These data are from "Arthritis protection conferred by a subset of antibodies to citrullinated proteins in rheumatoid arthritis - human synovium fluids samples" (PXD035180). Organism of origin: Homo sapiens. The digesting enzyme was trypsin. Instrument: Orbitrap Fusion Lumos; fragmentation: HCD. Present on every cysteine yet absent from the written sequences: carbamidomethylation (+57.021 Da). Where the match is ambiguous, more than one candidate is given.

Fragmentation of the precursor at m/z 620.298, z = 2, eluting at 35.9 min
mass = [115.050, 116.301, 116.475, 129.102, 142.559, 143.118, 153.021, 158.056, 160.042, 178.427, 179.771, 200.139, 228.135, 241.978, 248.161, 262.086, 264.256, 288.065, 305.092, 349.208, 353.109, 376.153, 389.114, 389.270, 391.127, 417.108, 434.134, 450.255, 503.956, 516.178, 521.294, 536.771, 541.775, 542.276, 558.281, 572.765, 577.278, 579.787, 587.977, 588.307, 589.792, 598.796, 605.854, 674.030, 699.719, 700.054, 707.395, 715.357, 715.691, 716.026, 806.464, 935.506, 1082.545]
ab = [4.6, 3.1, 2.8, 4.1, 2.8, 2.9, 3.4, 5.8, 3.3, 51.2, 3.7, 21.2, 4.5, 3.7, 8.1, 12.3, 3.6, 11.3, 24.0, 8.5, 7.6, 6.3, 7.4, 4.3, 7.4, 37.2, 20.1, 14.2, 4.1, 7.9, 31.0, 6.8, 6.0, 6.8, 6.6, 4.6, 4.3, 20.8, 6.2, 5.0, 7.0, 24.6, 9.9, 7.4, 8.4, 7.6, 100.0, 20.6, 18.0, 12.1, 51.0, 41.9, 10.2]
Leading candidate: [Carbamyl]-NM[Oxidation]EVSVATTTK
Confidence in the match: 65%
Observed mass: 1238.581 Da
Identified fragments:
129.102 → y(1)-H2O
158.056 → b(1)
248.161 → y(2)
288.065 → b(2)-NH3
305.092 → b(2)
349.208 → y(3)
376.153 → internal M[Oxidation]EV
417.108 → b(3)-NH3
434.134 → b(3)
450.255 → y(4)
516.178 → b(4)-NH3
521.294 → y(5)
541.775 → y(10)++
542.276 → y(10)++ M+1
707.395 → y(7)
806.464 → y(8)
935.506 → y(9)
1082.545 → y(10)